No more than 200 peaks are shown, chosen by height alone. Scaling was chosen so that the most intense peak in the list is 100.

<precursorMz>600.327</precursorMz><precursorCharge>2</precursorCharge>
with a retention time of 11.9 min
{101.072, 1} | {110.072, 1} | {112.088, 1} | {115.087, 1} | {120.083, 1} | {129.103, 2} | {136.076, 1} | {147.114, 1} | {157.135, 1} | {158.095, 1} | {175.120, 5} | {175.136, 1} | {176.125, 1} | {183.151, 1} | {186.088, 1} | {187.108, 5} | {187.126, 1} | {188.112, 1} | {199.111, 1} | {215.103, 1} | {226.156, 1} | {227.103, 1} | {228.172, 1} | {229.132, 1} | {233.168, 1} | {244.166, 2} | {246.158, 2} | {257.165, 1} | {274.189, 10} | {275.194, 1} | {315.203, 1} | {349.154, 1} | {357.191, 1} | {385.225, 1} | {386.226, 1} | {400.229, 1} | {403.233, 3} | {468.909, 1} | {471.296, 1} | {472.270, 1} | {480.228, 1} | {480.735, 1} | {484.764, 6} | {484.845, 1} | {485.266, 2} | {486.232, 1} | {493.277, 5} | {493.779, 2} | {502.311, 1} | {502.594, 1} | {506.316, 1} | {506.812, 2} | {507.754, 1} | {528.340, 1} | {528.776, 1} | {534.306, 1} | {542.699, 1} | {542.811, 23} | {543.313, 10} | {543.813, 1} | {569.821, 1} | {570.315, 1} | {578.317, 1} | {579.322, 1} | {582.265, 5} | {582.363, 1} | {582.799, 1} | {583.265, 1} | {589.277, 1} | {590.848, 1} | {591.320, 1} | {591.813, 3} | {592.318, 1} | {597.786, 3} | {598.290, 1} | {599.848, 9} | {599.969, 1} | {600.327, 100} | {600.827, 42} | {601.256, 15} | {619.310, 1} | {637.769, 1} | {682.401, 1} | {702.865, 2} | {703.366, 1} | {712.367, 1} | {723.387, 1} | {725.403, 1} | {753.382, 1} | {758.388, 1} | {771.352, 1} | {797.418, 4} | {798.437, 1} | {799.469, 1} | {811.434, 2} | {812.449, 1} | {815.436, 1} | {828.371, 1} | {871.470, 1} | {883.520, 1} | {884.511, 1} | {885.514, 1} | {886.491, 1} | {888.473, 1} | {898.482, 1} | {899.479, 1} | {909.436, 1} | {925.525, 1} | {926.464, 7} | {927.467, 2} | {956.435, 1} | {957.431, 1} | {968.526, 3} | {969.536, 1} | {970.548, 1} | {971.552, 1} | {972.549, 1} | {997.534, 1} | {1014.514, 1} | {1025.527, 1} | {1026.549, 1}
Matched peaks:
m/z 112.088: imm(R-17)
m/z 158.095: y(1)-17
m/z 175.120: y(1)
m/z 176.125: y(1)+i
m/z 187.108: a(2)
m/z 188.112: a(2)+i
m/z 215.103: b(2)
m/z 257.165: y(2)-17
m/z 274.189: y(2)
m/z 275.194: y(2)+i
m/z 385.225: y(3)-18
m/z 403.233: y(3)
m/z 484.764: y(8)-17^2
m/z 485.266: y(8)-17^2+i
m/z 493.277: y(8)^2
m/z 493.779: y(8)^2+i
m/z 542.811: y(9)^2
m/z 543.313: y(9)^2+i
m/z 543.813: y(9)^2+2i
m/z 591.320: prec-18^2
m/z 591.813: prec-17^2
m/z 592.318: prec-17^2+i
m/z 600.327: prec^2
m/z 600.827: prec^2+i
m/z 619.310: y(5)
m/z 712.367: int PIRTDE
m/z 758.388: y(6)-17
m/z 797.418: b(7)
m/z 871.470: y(7)-17
m/z 909.436: b(8)-17
m/z 926.464: b(8)
m/z 927.467: b(8)+i
m/z 968.526: y(8)-17
m/z 969.536: y(8)-17+i
m/z 970.548: y(8)-17+2i
m/z 997.534: a(9)
m/z 1025.527: b(9)
Match: DVPIRTDEVR
Estimated confidence: 99%
Other possibilities: n/a
Modifications: none
Formula: C50H86N16O18
Intensity explained: 74%
Cleavages seen: 6 of 9
Protein: RNA 2',3'-cyclic phosphodiesterase (DEACI_0345, A0A8S0X6E8)
Taxon: Acididesulfobacillus acetoxydans
Order not fixed by the main ion series: P3-R5, T6-D7

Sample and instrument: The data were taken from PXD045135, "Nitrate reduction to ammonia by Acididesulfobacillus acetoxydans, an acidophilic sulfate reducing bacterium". The specimen is from Acididesulfobacillus acetoxydans. Experimental condition: strain: DSM 29876; material: cells; medium: anoxic basal medium with glycerol and yeast extract; time: mid-exponential phase; treatment: sulfate as electron acceptor (20 mM sulfate). Peptides were generated by digestion with trypsin. The mass spectrometer used was Orbitrap Exploris 480, with HCD as the fragmentation method.